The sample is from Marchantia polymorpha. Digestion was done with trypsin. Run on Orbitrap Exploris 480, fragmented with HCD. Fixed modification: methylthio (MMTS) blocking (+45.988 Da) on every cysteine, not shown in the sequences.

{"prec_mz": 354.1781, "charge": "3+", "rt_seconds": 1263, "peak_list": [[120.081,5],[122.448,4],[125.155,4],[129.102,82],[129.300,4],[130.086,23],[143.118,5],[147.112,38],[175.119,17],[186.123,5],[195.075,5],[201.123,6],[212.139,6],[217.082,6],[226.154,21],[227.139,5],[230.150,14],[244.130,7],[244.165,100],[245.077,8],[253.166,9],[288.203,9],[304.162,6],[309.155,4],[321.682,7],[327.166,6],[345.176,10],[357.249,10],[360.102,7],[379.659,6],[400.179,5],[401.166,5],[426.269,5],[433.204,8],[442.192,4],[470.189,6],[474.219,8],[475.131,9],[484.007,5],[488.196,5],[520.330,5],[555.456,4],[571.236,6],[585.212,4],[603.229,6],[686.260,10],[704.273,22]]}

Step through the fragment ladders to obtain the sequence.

Precursor neutral mass is 1059.512 Da (m/z 354.1781, charge state 3+).

For the y series, read from the C-terminus and start from water plus a proton (19.018):
y1 147.112: +128.094 = K
y2 244.165: +97.053 = P
y3 357.249: +113.084 = L/I
From the last y ion up to MH+: 703.27 = residues not identified by this step

b series from the N-terminal end, starting value H+ (1.007):
b2 230.150: +229.143 = a gap that may be K + T (this step gives no order)
b3 345.176: +115.026 = D
b4 474.219: +129.043 = E
b6 704.273: +230.054 = a gap consistent with D + D
From the last b ion to the whole peptide (MH+, less water): 338.24 = residues not identified by this step

Combined: [229.143]DE[230.054]LPK. These steps give only the mass of each gap. Each L may be isoleucine.

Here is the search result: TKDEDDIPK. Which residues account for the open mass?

The gap of 229.143 is TK, calculated 229.143.
The gap of 230.054 is DD, calculated 230.054.
Calculated mass 1059.508 Da; observed 1059.512 Da.

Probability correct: 90%
Labelled peaks: 129.102 y1-H2O; 130.086 y1-NH3; 147.112 y1; 212.139 b2-H2O; 217.082 int. DE-CO; 226.154 y2-H2O; 227.139 y2-NH3; 230.150 b2; 244.130 int. KD; 244.165 y2; 245.077 int. DE; 327.166 b3-H2O; 345.176 b3; 357.249 y3; 360.102 int. DED; 400.179 b7-H2O 2+; 474.219 b4; 475.131 int. DEDD; 488.196 int. KDED; 571.236 b5-H2O; 686.260 b6-H2O; 704.273 b6